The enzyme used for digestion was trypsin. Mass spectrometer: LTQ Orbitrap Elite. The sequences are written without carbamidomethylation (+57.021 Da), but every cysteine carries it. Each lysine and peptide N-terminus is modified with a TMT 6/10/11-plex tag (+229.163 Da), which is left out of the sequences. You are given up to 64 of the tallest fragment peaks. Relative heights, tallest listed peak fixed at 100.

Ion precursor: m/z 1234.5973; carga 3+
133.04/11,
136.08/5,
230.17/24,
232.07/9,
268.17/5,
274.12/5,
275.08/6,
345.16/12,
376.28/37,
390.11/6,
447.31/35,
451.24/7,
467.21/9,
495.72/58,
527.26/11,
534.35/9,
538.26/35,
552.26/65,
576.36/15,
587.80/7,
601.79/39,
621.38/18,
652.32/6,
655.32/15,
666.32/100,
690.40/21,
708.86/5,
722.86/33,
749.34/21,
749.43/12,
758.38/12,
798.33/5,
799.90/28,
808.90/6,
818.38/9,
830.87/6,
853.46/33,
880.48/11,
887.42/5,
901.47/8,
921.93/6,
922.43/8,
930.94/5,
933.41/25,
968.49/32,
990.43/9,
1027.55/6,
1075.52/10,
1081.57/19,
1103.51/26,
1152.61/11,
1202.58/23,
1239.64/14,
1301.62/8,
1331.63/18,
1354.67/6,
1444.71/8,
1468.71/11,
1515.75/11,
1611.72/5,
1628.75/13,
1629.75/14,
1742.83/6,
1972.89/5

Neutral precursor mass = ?
With 1.00728 as the proton mass, (m/z − 1.00728) × 3 = 3700.770 Da.

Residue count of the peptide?
A total of 28 residues.

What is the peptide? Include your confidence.
CHQYDGLVELATICALCNDSALDYNEAK (confidence 99%)

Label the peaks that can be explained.
133.04 imm(C(cam))
136.08 imm(Y)
230.17 whole tag
232.07 CA internal
274.12 IC internal
275.08 CN internal
345.16 ICA internal
376.28 y1+
390.11 CND internal
447.31 y2+
467.21 b5++
495.72 b6++
527.26 b2+
552.26 b7++
576.36 y3+
601.79 b8++
655.32 b3+
666.32 b9++
690.40 y4+
722.86 b10++
758.38 b11++
799.90 b12-H2O++
808.90 b12++
818.38 b4+
853.46 y5+
933.41 b5+
968.49 y6+
990.43 b6+
1075.52 a7+
1081.57 y7+
1103.51 b7+
1152.61 y8+
1202.58 b8+
1239.64 y9+
1331.63 b9+
1354.67 y10+
1444.71 b10+
1468.71 y11+
1515.75 b11+
1611.72 y12-NH3+
1628.75 y12+
1629.75 y12+ 13C
1972.89 y15+

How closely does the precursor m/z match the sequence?
Referenced to the computed m/z of 1234.5932, the error is +3.3 ppm.

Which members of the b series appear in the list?
b2, b3, b4, b5, b6, b7, b8, b9, b10, b11 and b12.

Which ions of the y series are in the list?
y1, y2, y3, y4, y5, y6, y7, y8, y9, y10, y11, y12 and y15.

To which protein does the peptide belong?
Sarcoplasmic/endoplasmic reticulum calcium ATPase 2 (Atp2a2, P11507), residues 404 to 431; the same sequence is also encoded elsewhere (other genes: 1).